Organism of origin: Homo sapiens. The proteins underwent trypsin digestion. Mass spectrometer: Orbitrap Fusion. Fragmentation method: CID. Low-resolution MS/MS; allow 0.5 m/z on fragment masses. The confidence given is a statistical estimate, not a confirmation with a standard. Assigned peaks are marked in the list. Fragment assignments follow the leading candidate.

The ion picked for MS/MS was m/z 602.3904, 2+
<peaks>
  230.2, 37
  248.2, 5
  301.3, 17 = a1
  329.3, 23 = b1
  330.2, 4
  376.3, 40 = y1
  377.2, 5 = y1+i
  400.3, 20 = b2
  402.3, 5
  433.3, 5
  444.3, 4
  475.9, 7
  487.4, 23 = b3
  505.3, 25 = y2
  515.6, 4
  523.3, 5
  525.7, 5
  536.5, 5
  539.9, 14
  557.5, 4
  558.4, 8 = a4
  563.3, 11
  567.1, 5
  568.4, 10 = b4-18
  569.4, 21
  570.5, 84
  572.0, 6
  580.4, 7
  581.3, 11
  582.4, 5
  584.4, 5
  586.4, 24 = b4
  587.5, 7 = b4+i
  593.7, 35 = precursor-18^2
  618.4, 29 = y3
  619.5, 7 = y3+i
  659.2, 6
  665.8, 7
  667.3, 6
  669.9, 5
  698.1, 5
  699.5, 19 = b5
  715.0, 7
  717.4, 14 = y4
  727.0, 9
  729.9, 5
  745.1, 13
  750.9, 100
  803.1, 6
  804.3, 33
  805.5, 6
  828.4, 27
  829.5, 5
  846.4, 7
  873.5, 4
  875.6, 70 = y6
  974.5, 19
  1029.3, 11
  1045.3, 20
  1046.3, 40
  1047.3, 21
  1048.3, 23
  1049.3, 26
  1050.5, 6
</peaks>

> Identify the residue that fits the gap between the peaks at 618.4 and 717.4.
A difference of 99.0 is observed; it matches valine (V), residue mass 99.1.

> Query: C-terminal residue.
K = lysine.

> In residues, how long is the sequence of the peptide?
Length: 7 residues.

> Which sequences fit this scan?
[+229.1629]-VASVLEK[+229.1629]
Confidence: 99%

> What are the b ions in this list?
b1, b2, b3, b4 and b5.

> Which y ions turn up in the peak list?
y1, y2, y3, y4 and y6.